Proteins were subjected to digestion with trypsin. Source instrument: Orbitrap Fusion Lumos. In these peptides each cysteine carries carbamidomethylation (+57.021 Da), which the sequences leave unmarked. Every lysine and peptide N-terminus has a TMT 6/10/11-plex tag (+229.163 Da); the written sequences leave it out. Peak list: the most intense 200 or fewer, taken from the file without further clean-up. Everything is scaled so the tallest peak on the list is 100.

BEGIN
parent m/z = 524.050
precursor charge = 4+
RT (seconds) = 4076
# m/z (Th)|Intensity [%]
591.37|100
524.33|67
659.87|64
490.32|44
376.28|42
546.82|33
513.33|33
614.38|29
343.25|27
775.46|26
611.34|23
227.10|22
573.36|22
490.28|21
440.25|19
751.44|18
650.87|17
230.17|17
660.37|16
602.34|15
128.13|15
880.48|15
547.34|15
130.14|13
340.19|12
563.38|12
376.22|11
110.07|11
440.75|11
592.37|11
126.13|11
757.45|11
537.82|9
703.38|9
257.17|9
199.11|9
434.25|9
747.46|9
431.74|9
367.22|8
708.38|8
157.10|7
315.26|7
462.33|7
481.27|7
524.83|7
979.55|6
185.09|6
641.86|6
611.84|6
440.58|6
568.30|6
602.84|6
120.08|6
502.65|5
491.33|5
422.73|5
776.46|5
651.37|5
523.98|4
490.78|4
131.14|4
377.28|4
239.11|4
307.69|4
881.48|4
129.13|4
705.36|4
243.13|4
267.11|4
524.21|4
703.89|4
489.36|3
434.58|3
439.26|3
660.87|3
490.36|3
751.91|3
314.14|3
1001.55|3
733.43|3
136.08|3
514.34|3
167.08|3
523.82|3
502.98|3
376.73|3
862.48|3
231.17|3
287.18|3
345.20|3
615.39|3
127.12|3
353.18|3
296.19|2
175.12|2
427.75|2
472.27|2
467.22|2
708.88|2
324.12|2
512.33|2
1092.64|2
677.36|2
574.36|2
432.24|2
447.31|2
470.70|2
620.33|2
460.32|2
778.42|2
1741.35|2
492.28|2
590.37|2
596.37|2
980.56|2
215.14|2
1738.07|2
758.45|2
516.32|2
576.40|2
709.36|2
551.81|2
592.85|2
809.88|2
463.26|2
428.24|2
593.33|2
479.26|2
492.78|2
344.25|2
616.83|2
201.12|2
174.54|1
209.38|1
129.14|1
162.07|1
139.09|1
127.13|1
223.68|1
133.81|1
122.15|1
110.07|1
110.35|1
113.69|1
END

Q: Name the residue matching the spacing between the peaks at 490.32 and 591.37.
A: Taking the difference yields 101.05, in agreement with threonine (T), residue mass 101.05.

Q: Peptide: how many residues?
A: Peptide length = 14 residues.

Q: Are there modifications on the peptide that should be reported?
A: No, there is none to report.

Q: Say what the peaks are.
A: 376.28 is y1 | 513.33 is y2 | 257.17 is y2++ | 614.38 is y3 | 307.69 is y3++ | 751.44 is y4 | 376.22 is y4++ | 880.48 is y5 | 979.55 is y6 | 490.28 is y6++ | 1092.64 is y7 | 546.82 is y7++ | 611.34 is y8++ | 659.87 is y9++ | 440.25 is y9+++ | 703.38 is y10++ | 751.91 is y11++ | 343.25 is b1 | 490.32 is b2 | 591.37 is b3 | 775.46 is b5 | 1001.55 is b7 | 596.37 is y3-H2O | 733.43 is y4-H2O | 367.22 is y4-H2O++ | 862.48 is y5-H2O | 431.74 is y5-H2O++ | 481.27 is y6-H2O++ | 537.82 is y7-H2O++ | 602.34 is y8-H2O++ | 650.87 is y9-H2O++ | 573.36 is b3-H2O | 757.45 is b5-H2O | 315.26 is a1 | 462.33 is a2 | 563.38 is a3 | 747.46 is a5 | 157.10 is int(PS-CO) | 167.08 is int(PS-H2O) | 185.09 is int(PS) | 199.11 is int(TP) | 215.14 is int(EI-CO) | 227.10 is int(PE) | 239.11 is int(HT) | 243.13 is int(EI) | 267.11 is int(EH) | 314.14 is int(SPE) | 340.19 is int(PEI) | 439.26 is int(PEIV) | 467.22 is int(VEHT) | 479.26 is int(IVEH) | 568.30 is int(PEIVE) | 705.36 is int(PEIVEH) | 110.07 is Imm-H | 120.08 is Imm-F | 230.17 is intact tag | 126.13 is reporter | 127.12 is reporter | 127.13 is reporter | 128.13 is reporter | 129.13 is reporter | 129.14 is reporter | 130.14 is reporter | 131.14 is reporter | 231.17 is intact tag 13C | 344.25 is b1 13C | 376.73 is y4++ 13C | 377.28 is y1 13C | 432.24 is y5-H2O++ 13C | 440.58 is y9+++ 13C | 490.78 is y6++ 13C | 491.33 is b2 13C | 514.34 is y2 13C | 574.36 is b3-H2O 13C | 592.37 is b3 13C | 602.84 is y8-H2O++ 13C | 611.84 is y8++ 13C | 615.39 is y3 13C | 651.37 is y9-H2O++ 13C | 660.37 is y9++ 13C | 660.87 is y9++ 13C2 | 703.89 is y10++ 13C | 758.45 is b5-H2O 13C | 776.46 is b5 13C | 881.48 is y5 13C | 980.56 is y6 13C

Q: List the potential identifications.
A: LFTPSPEIVEHTHK
Assignment confidence: 0.99